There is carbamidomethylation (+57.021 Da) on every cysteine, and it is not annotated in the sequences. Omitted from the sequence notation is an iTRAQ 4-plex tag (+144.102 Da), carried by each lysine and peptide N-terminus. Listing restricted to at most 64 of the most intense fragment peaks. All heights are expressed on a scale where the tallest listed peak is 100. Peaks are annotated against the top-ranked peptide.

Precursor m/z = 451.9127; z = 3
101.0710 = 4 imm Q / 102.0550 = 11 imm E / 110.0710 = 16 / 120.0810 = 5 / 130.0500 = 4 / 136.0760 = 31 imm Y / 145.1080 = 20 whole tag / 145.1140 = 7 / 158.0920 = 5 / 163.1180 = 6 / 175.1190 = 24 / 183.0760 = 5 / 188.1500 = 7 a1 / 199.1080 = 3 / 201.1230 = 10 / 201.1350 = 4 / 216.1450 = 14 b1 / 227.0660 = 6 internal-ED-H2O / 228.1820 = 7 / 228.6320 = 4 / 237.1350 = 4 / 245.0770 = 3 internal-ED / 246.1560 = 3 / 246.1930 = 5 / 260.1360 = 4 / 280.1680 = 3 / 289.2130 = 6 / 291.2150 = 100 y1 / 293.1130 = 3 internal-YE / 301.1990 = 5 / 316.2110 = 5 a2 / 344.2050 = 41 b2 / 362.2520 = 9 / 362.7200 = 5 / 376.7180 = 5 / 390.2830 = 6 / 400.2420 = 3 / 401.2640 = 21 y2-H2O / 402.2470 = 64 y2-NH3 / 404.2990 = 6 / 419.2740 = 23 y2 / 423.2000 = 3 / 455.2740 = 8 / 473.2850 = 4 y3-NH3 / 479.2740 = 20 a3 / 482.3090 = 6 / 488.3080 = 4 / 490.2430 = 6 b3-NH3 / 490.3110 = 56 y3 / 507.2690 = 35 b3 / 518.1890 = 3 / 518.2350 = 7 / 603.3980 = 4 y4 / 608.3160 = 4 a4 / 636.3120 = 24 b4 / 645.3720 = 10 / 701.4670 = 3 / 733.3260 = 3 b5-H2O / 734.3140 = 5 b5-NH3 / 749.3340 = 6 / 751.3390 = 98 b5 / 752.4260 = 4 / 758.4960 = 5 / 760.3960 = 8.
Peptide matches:
* AQYEDIAQK (confidence 99%)
PTMs: only the fixed ones; Elemental formula: C54[13C]6H96N14[15N]2O19; Explained intensity: 73%; Order not shown by the fragments: none

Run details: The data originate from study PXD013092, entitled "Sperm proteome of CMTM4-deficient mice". Species sampled: Mus musculus. Proteins were proteolysed with trypsin. Spectrometer: Q Exactive.